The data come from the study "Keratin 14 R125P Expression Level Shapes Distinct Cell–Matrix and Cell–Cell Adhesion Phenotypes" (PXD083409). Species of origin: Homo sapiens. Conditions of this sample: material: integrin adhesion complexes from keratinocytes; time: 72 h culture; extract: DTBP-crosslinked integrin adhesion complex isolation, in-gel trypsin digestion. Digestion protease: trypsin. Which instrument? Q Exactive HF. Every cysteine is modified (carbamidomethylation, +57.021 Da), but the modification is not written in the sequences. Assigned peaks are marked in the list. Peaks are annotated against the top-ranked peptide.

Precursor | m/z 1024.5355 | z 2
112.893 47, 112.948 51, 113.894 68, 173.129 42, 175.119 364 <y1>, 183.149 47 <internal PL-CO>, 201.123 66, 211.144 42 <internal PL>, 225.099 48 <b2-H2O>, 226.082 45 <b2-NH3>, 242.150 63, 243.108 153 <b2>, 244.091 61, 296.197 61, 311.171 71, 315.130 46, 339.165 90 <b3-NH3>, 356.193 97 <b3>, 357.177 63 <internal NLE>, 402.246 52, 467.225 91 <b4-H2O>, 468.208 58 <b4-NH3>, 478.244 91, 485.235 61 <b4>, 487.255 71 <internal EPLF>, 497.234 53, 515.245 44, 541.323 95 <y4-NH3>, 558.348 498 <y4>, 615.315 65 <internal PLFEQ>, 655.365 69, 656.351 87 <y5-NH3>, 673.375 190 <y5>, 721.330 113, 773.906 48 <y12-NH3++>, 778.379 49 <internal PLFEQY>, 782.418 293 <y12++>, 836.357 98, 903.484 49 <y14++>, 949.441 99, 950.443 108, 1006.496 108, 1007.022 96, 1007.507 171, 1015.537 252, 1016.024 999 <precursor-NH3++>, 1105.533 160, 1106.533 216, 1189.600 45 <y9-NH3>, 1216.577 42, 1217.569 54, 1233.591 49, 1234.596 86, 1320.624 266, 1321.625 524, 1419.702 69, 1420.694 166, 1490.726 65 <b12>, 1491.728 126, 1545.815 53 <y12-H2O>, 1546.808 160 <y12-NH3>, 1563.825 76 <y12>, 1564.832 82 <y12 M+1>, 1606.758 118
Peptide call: QNLEPLFEQYIN(deam)NLRR, very likely
Modified residues: deamidation on N12 | Chemical formula: C91H142N26O28 | Intensity explained: 52% | Bonds covered: 6 of 15 | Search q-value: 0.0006 | Residues the ladder does not order: Q1-N2, P5-I11, N13-R15